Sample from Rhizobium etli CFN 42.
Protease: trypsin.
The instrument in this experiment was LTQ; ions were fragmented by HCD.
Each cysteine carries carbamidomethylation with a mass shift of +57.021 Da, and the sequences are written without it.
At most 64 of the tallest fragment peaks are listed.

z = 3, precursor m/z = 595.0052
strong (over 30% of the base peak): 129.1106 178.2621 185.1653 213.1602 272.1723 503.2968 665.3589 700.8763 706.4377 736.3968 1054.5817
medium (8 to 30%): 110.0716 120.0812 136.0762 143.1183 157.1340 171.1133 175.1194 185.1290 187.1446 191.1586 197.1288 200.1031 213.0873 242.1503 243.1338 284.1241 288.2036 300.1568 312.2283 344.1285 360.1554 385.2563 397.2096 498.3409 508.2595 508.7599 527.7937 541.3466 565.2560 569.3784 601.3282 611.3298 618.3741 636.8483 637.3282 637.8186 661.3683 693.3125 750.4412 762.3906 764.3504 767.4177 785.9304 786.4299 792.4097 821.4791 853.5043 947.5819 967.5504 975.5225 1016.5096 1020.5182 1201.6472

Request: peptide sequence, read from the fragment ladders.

The precursor ion (m/z 595.0052, charge 3+) has a neutral mass of 1781.994 Da.

Beginning at water plus a proton (19.018), read the y ions from the C-terminus:
y1 175.1194: +156.1016 = R
y2 272.1723: +97.0529 = P
y3 385.2563: +113.0840 = L/I
y4 498.3409: +113.0846 = L/I
y5 569.3784: +71.0375 = A
y6 706.4377: +137.0593 = H
y7 853.5043: +147.0666 = F
y8 967.5504: +114.0461 = N
y9 1054.5817: +87.0313 = S
y10 1201.6472: +147.0655 = F
Subtracting the last y ion from MH+: 581.35 = unidentified residues

With a proton (1.007) as the starting point, the b ladder from the N-terminus reads:
b2 213.1602: +212.1529 = a gap, perhaps L/I + V
b3 312.2283: +99.0681 = V

Between the cleavages of b 312.2283 and y 1201.6472, by the precursor mass: 270.13 = a gap, perhaps N + R

Reading, N- to C-terminus: <212.1529>V<270.13>FSNFHALLPR (unresolved stretches are given as masses). I and L are not distinguished.

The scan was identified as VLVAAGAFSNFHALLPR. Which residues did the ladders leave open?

212.1529 = VL (calculated 212.152)
270.13 = AAGA (calculated 270.133)
The whole peptide comes to 1781.994 Da, against 1781.994 measured.

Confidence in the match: secure, 99%
Assignments:
  175.12 y1+
  272.17 y2+
  385.26 y3+
  498.34 y4+
  569.38 y5+
  706.44 y6+
  853.50 y7+
  967.55 y8+
  1054.58 y9+
  527.79 y9++
  1201.65 y10+
  601.33 y10++
  636.85 y11++
  665.36 y12++
  700.88 y13++
  736.40 y14++
  785.93 y15++
  213.16 b2+
  312.23 b3+
  185.17 a2+
  143.12 VA-CO internal
  157.13 AL-CO internal
  171.11 VA internal
  185.13 AL internal
  200.10 AAG internal
  242.15 VAA internal
  110.07 Imm-H
  120.08 Imm-F
  786.43 y15++ M+1